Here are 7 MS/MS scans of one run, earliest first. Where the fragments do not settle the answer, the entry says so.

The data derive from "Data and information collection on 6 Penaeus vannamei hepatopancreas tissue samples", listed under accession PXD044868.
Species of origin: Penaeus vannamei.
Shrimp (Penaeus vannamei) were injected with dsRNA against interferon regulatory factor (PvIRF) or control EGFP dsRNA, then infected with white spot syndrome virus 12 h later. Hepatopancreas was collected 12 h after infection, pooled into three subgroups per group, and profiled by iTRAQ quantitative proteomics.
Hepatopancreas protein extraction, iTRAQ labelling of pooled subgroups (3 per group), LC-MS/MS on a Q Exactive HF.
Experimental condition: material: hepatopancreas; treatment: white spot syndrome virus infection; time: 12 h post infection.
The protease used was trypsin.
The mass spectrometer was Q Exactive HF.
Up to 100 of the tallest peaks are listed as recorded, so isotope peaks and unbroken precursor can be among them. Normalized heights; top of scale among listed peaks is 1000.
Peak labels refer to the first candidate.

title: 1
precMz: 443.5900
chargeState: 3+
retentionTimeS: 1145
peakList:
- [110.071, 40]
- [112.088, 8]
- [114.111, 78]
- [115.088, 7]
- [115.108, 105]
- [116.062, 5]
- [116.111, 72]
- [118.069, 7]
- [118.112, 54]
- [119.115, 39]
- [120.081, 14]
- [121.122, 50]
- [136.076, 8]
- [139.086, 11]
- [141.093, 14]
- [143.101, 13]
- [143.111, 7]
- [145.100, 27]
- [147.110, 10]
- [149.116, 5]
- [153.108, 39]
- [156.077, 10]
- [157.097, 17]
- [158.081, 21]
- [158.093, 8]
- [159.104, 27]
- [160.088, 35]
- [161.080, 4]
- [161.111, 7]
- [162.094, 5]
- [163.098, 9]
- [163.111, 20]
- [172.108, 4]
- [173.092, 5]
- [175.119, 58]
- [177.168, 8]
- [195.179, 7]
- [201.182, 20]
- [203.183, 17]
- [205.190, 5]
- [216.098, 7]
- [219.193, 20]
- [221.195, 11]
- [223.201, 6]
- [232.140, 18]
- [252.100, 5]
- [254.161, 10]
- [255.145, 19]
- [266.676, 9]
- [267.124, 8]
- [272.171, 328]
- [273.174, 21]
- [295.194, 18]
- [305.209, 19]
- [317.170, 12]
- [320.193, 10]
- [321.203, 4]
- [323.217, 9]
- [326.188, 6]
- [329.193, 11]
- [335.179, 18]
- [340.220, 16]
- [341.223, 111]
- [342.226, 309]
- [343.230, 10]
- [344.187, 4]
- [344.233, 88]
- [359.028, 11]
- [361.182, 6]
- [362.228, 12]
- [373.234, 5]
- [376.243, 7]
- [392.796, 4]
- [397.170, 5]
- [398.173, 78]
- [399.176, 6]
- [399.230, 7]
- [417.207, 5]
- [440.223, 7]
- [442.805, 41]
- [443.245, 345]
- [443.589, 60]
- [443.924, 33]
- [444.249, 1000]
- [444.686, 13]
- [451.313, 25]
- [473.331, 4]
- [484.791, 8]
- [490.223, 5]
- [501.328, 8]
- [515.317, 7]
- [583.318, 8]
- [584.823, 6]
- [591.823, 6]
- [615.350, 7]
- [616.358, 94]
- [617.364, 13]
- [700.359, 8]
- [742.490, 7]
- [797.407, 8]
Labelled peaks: 175.119 y1 +R; 232.140 y2 +G; 361.182 y3 +E; 490.223 y4 +E; 700.359 y6 +PI; 797.407 y7 +P; 376.243 b1 +[iTRAQ8plex]-A; 266.676 b2^2 +R; 484.791 b6^2; 158.093 y1-NH3; 515.317 b2-NH3; 443.589 precursor^3; 112.088 imm R-NH3; 305.209 whole tag; 114.111 tag reporter; 115.108 tag reporter; 116.111 tag reporter; 118.112 tag reporter; 119.115 tag reporter; 121.122 tag reporter; 443.924 precursor^3 iso1
Rank 1: [iTRAQ8plex]-ARPPIEEGR
Match probability: 80%
Other contenders: none

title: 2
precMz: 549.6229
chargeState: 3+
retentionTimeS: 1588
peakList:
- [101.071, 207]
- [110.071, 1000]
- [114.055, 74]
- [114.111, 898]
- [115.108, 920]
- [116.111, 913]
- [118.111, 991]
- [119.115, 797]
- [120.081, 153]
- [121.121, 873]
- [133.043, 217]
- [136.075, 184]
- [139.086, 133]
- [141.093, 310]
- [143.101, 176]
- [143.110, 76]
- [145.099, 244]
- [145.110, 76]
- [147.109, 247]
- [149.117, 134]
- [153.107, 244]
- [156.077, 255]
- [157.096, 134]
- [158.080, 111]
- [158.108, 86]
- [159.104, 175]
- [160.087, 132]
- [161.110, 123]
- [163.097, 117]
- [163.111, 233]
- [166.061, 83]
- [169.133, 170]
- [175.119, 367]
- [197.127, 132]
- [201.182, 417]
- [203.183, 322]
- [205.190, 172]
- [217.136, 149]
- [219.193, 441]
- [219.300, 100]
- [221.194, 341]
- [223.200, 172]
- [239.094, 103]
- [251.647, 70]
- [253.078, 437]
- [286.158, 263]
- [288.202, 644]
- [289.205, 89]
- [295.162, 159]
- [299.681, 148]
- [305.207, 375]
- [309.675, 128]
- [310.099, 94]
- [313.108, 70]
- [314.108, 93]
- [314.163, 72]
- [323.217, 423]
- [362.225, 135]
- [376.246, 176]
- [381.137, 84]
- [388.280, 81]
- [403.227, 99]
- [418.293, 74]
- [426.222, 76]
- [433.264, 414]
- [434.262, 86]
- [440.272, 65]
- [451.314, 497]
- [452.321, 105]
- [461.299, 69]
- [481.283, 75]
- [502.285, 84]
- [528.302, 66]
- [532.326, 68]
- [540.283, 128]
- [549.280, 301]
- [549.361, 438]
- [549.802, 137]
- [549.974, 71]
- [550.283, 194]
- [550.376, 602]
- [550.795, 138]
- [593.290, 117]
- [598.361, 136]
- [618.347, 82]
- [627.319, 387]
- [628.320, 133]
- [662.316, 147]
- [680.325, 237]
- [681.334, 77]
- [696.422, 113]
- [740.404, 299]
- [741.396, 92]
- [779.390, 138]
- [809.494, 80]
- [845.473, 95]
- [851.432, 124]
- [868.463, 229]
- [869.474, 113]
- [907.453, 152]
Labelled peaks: 175.119 y1 +R; 288.202 y2 +L; 403.227 y3 +D; 540.283 y4 +H; 627.319 y5 +S; 314.163 y5^2; 740.404 y6 +I; 868.463 y7 +Q; 433.264 b1 +[iTRAQ8plex]-Q; 593.290 b2 +C[Carbamidomethyl]; 680.325 b3 +S; 779.390 b4 +V; 907.453 b5 +Q; 851.432 y7-NH3; 426.222 y7-NH3^2; 662.316 b3-H2O; 101.071 imm Q; 110.071 imm H; 133.043 imm C(cam); 114.111 tag reporter; 115.108 tag reporter; 116.111 tag reporter; 118.111 tag reporter; 119.115 tag reporter; 121.121 tag reporter; 289.205 y2 iso1; 628.320 y5 iso1; 681.334 b3 iso1; 869.474 y7 iso1
Rank 1: [iTRAQ8plex]-QC[Carbamidomethyl]SVQISHDLR
Match probability: 99%
Other contenders: none

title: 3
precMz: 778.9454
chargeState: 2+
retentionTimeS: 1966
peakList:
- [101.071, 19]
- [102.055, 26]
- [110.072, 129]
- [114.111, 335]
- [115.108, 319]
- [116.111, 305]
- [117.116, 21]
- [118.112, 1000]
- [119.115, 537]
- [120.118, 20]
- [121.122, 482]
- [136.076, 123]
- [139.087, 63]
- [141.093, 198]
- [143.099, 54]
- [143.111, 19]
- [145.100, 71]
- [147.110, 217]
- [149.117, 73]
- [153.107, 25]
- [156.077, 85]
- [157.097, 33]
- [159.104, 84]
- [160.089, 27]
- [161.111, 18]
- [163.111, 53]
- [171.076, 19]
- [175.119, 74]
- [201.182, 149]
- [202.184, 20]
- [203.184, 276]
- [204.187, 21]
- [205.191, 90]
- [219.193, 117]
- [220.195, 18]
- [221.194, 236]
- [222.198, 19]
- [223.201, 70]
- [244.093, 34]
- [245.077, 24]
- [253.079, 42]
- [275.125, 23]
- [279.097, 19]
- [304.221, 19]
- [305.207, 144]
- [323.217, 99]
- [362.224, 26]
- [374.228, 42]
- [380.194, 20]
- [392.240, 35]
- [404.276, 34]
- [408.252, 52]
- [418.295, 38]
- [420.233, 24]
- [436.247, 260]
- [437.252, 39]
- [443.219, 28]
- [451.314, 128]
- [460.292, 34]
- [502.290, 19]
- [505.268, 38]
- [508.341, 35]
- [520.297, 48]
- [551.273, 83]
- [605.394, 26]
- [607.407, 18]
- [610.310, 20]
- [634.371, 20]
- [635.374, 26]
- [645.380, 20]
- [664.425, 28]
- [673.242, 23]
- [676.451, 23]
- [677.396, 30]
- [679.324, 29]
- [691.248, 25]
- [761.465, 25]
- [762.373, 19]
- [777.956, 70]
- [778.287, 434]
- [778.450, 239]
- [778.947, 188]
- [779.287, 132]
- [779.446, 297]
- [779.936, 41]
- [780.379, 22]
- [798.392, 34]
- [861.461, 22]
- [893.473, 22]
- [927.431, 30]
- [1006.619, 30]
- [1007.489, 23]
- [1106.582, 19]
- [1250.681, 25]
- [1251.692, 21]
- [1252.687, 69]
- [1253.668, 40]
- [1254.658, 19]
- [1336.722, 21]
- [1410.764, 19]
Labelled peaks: 451.314 y1 +K[iTRAQ8plex]; 607.407 y3 +GV; 664.425 y4 +G; 1006.619 y8; 436.247 b1 +[iTRAQ8plex]-M; 551.273 b2 +D; 679.324 b4 +GA; 893.473 b6 +TL; 1106.582 b9 +GGV; 762.373 b5-H2O; 408.252 a1; 778.947 precursor^2; 114.111 tag reporter; 115.108 tag reporter; 116.111 tag reporter; 117.116 tag reporter; 118.112 tag reporter; 119.115 tag reporter; 120.118 tag reporter; 121.122 tag reporter; 437.252 b1 iso1; 779.446 precursor^2 iso1
Rank 1: [iTRAQ8plex]-MDGATLGGVK[iTRAQ8plex]
Match probability: 98%
Other contenders: none

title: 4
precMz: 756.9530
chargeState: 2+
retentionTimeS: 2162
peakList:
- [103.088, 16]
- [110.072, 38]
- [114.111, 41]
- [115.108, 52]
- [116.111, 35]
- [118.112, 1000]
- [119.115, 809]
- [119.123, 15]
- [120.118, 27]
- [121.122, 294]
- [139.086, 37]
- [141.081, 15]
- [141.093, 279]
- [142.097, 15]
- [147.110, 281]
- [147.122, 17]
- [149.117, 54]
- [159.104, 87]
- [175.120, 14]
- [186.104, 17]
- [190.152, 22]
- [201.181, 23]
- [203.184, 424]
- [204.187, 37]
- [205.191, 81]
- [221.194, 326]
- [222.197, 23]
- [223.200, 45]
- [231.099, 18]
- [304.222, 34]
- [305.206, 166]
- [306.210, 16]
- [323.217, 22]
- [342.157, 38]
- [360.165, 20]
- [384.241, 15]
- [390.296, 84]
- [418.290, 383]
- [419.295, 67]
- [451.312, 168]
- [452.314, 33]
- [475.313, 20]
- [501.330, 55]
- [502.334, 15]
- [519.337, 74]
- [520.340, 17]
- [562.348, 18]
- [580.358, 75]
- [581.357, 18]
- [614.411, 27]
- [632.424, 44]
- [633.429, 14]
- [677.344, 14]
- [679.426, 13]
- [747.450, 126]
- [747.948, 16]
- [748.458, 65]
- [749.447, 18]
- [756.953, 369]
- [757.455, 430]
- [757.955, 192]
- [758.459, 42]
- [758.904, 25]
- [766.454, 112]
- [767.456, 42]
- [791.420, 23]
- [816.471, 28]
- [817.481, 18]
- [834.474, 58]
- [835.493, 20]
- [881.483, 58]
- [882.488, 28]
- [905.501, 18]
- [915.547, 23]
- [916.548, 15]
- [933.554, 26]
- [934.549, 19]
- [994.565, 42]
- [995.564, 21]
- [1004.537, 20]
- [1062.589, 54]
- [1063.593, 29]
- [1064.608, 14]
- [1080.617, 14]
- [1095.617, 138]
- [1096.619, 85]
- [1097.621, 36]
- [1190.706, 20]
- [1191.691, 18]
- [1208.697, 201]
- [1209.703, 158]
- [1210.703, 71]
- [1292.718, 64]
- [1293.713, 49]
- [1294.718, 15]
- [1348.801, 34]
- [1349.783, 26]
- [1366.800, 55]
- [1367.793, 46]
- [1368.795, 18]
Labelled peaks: 451.312 y1 +K[iTRAQ8plex]; 580.358 y2 +E; 679.426 y3 +V; 766.454 y4 +S; 881.483 y5 +D; 994.565 y6 +L; 1095.617 y7 +T; 418.290 b1 +[iTRAQ8plex]-I; 519.337 b2 +T; 632.424 b3 +L; 747.450 b4 +D; 834.474 b5 +S; 933.554 b6 +V; 1062.589 b7 +E; 562.348 y2-H2O; 501.330 b2-H2O; 614.411 b3-H2O; 816.471 b5-H2O; 915.547 b6-H2O; 390.296 a1; 756.953 precursor^2; 114.111 tag reporter; 115.108 tag reporter; 116.111 tag reporter; 118.112 tag reporter; 119.115 tag reporter; 119.123 tag reporter; 120.118 tag reporter; 121.122 tag reporter; 419.295 b1 iso1; 452.314 y1 iso1; 502.334 b2-H2O iso1; 520.340 b2 iso1; 581.357 y2 iso1; 633.429 b3 iso1; 748.458 b4 iso1; 757.455 precursor^2 iso1; 757.955 precursor^2 iso2; 758.459 precursor^2 iso3; 767.456 y4 iso1; 817.481 b5-H2O iso1; 882.488 y5 iso1; 916.548 b6-H2O iso1; 934.549 b6 iso1; 995.564 y6 iso1; 1063.593 b7 iso1; 1096.619 y7 iso1; 1097.621 y7 iso2
Rank 1: [iTRAQ8plex]-ITLDSVEK[iTRAQ8plex]
Match probability: 99%
Other contenders: none

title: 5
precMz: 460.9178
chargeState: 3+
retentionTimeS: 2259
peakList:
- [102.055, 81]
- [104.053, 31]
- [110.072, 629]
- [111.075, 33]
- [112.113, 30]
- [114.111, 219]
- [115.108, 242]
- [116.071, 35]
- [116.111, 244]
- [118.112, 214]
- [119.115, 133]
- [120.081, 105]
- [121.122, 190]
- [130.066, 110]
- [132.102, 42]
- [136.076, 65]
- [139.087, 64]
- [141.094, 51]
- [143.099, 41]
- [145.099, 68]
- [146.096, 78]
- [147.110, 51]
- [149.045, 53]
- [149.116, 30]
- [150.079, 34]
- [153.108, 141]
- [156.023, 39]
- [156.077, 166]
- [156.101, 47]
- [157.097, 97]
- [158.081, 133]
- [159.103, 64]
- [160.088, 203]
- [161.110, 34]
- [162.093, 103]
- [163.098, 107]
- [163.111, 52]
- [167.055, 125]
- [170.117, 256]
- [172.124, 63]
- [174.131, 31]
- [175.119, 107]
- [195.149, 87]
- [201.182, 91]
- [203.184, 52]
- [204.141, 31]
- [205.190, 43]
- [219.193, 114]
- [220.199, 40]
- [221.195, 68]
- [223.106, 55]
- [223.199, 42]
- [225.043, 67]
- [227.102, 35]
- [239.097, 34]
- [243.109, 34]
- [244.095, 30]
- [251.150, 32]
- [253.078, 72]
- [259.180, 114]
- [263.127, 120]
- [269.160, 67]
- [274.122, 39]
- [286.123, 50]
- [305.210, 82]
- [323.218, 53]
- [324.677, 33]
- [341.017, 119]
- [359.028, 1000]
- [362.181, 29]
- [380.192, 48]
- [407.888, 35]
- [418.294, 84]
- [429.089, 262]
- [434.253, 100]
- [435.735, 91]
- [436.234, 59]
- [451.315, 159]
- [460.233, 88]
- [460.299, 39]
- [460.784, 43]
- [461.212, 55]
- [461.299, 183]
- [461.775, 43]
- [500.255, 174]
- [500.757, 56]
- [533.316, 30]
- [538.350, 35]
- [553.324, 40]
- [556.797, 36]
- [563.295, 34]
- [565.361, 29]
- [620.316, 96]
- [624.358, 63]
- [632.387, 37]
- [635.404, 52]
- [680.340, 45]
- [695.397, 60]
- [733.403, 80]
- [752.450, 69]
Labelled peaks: 132.102 y1 +I; 269.160 y2 +H; 324.677 y5^2 +HEL; 434.253 b1 +[iTRAQ8plex]-E; 563.295 b2 +E; 620.316 b3 +G; 733.403 b4 +L; 435.735 b5^2 +H; 500.255 b6^2 +E; 556.797 b7^2 +L; 251.150 y2-H2O; 102.055 imm E; 110.072 imm H; 305.210 whole tag; 114.111 tag reporter; 115.108 tag reporter; 116.111 tag reporter; 118.112 tag reporter; 119.115 tag reporter; 121.122 tag reporter; 111.075 imm H iso1; 436.234 b5^2 iso1; 500.757 b6^2 iso1
Rank 1: [iTRAQ8plex]-EEGLHELHI
Match probability: 85%
Other contenders: none

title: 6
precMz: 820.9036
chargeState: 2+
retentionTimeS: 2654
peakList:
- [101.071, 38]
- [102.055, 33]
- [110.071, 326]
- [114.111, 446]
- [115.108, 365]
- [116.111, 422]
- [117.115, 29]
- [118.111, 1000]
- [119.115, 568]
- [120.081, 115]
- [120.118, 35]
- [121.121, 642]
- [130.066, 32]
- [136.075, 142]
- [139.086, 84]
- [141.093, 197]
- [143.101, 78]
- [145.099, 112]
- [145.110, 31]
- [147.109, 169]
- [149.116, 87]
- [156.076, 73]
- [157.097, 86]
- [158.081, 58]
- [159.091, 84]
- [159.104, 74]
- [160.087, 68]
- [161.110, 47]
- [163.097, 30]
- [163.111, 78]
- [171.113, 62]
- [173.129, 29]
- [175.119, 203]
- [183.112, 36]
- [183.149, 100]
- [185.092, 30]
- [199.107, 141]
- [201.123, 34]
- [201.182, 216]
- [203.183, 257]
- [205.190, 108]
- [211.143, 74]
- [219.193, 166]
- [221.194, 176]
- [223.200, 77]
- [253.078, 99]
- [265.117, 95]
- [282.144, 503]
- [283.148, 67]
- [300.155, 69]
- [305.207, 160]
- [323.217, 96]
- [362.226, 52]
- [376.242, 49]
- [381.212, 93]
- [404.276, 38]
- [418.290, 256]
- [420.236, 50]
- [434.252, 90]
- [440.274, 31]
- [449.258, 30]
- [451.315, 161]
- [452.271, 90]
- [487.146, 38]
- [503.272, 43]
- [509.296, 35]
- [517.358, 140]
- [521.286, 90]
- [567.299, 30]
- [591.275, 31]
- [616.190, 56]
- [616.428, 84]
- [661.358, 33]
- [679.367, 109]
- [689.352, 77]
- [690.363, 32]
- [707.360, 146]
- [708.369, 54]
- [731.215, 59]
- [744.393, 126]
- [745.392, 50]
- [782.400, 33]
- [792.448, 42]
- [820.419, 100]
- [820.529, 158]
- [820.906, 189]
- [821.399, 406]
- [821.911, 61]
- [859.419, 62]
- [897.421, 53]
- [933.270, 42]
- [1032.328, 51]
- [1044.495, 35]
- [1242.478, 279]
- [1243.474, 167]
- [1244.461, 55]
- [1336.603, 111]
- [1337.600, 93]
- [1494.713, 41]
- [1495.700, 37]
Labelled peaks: 175.119 y1 +R; 744.393 y5; 859.419 y6 +D; 362.226 b1 +[iTRAQ8plex]-G; 449.258 b2 +S; 782.400 b5 +FAD; 897.421 b6 +D; 1044.495 b7 +F; 591.275 b8^2 +H; 820.906 precursor^2; 110.071 imm H; 159.091 imm W; 114.111 tag reporter; 115.108 tag reporter; 116.111 tag reporter; 117.115 tag reporter; 118.111 tag reporter; 119.115 tag reporter; 120.118 tag reporter; 121.121 tag reporter; 745.392 y5 iso1
Rank 1: [iTRAQ8plex]-GSFADDFHVWR
Match probability: 85%
Other contenders: none

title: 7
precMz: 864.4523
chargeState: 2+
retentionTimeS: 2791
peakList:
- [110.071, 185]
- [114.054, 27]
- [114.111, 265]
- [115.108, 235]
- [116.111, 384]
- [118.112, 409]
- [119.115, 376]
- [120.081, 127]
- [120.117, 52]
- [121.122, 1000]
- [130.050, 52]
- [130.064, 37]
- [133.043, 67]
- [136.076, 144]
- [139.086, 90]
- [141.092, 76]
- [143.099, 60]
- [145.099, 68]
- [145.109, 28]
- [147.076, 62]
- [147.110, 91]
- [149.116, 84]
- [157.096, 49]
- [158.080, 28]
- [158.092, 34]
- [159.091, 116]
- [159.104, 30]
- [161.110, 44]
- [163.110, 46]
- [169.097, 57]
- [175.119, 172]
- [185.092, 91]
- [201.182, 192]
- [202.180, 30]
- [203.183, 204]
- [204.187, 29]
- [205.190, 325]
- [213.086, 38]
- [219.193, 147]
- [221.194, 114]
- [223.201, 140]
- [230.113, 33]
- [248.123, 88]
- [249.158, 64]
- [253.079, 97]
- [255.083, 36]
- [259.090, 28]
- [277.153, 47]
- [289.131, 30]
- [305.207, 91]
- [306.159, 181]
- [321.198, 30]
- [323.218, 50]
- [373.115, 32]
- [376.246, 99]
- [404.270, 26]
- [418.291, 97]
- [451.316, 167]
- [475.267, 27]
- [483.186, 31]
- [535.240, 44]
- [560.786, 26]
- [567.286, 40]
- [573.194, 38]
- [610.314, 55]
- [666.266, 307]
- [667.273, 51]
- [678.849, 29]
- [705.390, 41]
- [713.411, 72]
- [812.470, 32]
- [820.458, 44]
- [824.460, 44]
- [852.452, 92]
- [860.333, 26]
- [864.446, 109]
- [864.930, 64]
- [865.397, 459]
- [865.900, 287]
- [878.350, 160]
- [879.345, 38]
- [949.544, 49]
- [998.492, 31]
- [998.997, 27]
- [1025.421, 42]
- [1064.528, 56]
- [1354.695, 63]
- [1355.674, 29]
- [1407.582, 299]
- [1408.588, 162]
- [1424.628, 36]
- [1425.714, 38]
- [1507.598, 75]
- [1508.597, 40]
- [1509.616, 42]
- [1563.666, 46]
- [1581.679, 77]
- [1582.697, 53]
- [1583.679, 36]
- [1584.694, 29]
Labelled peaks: 451.316 y1 +K[iTRAQ8plex]; 713.411 y3 +FD; 812.470 y4 +V; 949.544 y5 +H; 475.267 y5^2; 277.153 b2 +YI; 535.240 b4 +EE; 666.266 b5 +M; 249.158 a2; 864.446 precursor^2; 110.071 imm H; 136.076 imm Y; 114.111 tag reporter; 115.108 tag reporter; 116.111 tag reporter; 118.112 tag reporter; 119.115 tag reporter; 120.117 tag reporter; 121.122 tag reporter; 667.273 b5 iso1
Rank 1: YIEEMIHVFDK[iTRAQ8plex]
Match probability: 90%
Other contenders: none